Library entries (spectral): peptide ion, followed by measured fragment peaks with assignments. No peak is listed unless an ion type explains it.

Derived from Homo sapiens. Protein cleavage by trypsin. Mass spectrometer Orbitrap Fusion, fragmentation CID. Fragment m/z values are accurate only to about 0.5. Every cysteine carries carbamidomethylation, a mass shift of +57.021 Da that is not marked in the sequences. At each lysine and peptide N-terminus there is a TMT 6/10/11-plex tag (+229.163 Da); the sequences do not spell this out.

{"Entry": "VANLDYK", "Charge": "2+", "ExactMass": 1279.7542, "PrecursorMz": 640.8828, "peaks": [[301.23, 0.141, "a1"], [329.25, 0.157, "b1"], [376.30, 0.201, "y1"], [400.31, 0.104, "b2"], [514.36, 0.122, "b3"], [539.37, 1.000, "y2"], [540.36, 0.224, "y2 M+1"], [627.36, 0.115, "b4"], [632.21, 0.391, "parent-18^2"], [654.40, 0.105, "y3"], [742.45, 0.805, "b5"], [743.44, 0.239, "b5 M+1"], [767.47, 0.064, "y4"], [877.50, 0.081, "a6"], [905.54, 0.054, "b6"], [952.58, 0.200, "y6"], [953.56, 0.099, "y6 M+1"]]}
Reliability: confident